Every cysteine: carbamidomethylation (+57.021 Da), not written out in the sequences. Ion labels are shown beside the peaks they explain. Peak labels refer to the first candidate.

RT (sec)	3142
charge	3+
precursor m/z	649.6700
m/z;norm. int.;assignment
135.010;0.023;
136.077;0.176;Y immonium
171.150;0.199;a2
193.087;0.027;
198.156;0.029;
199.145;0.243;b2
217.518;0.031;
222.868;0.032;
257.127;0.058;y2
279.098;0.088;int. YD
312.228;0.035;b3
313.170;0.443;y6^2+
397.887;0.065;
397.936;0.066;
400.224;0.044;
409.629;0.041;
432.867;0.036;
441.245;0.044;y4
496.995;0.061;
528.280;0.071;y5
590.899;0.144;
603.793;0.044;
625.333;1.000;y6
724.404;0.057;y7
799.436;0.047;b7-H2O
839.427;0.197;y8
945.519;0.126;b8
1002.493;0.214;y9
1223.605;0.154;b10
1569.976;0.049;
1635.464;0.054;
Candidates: {"VVIFEQTQYDVPSLATH": "99%"}
Modified residues: none
Monoisotopic mass: 1945.9785 Da
Intensity explained: 81%
Bond coverage: 9 of 16
From protein: Grainyhead-like protein 2 homolog (GRHL2, Q6ISB3)
Neutral mass: 1945.988 Da

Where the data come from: The material is from Homo sapiens. Fragmented using HCD.